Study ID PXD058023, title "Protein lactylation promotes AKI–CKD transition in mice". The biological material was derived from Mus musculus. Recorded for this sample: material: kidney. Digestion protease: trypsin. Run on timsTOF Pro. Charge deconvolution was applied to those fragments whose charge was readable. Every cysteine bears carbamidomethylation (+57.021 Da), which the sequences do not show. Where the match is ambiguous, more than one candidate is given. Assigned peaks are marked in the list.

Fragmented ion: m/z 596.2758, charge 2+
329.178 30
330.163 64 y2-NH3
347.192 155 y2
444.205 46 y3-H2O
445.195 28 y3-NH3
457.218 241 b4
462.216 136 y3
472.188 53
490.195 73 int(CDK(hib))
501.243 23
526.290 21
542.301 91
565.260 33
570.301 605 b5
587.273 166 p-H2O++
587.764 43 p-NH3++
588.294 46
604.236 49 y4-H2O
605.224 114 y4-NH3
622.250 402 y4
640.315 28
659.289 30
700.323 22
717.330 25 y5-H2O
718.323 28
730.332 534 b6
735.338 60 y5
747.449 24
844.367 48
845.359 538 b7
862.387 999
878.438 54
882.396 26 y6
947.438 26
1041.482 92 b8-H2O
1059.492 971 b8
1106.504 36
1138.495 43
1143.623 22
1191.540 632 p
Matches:
- HTAFICDK(hib)N (confidence 90%)
Elemental formula: C51H78N14O17S
Theoretical neutral mass: 1190.5390 Da
Matched intensity: 75%
Bond coverage: 6 of 8
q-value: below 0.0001
Order not fixed by the main ion series: H1-A3